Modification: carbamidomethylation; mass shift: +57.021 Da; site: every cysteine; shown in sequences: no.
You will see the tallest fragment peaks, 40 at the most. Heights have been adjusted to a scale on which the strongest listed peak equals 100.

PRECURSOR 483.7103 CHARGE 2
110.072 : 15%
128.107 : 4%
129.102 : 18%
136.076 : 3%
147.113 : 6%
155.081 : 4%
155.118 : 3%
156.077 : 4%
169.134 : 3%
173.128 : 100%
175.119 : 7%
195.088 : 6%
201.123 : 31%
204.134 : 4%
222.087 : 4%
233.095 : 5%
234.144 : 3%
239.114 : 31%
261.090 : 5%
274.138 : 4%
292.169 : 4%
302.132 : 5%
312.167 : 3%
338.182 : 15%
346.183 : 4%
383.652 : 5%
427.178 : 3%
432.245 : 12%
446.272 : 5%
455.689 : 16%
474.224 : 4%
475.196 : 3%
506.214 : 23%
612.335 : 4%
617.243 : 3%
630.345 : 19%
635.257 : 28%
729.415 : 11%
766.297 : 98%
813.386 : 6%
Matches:
1. TVMECNGR, probability 99%
Modified residues: only the fixed ones
Calculated monoisotopic mass: 965.4059 Da
Precursor error: +0.2 ppm
Intensity explained: 59%
Backbone bonds with an ion: 5 of 7
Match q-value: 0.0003
Source protein: chitin deacetylase (A0A0F7SFQ4)
Peak annotations: a(2) (173.13), y(6) (766.30), b(2) (201.12), y(5) (635.26), y(4) (506.21), y(1) (175.12), internal-ME (261.09), internal-ME-CO (233.10), y(6)++ (383.65), y(3) (346.18), y(5)-H2O (617.24), p-NH3++ (475.20)
Likely also present: THVPTPTSK (2+), giving y(1) (147.11), y(2) (234.14), b(2) (239.11), b(3) (338.18), y(4) (432.25), y(6) (630.35), y(7) (729.42)

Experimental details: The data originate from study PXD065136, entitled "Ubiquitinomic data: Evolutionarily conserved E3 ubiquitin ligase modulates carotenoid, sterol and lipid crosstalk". In terms of species, the sample is from Phaffia rhodozyma. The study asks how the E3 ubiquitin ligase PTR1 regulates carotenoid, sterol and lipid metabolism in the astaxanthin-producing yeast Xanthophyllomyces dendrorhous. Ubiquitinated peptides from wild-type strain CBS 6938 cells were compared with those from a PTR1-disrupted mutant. The sample: strain: CBS 6938; material: cells; time: 12 h culture; extract: K-ε-GG ubiquitin remnant peptide enrichment. Enzymatic digestion was performed using trypsin. Fragmentation was carried out by HCD, with Q Exactive HF-X as the instrument.